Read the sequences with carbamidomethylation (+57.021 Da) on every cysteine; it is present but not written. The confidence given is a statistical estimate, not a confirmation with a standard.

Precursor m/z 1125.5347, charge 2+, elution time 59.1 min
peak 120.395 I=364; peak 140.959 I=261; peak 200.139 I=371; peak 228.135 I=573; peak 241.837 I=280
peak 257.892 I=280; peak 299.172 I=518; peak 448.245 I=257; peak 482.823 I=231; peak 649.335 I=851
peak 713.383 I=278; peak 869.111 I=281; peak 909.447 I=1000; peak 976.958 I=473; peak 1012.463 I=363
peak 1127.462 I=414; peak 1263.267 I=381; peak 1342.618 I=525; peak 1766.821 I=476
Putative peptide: NIAWGEYQEHLPYPGYQGK (60%); else something else (40%)
Fragment assignments: 200.14: a(2); 228.14: b(2); 299.17: b(3); 649.34: y(6); 909.45: y(8)

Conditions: The study's record names Lathyrus oleraceus and Aspergillus oryzae RIB40. The protein sample was treated with trypsin for digestion. The instrument was Orbitrap Exploris 480.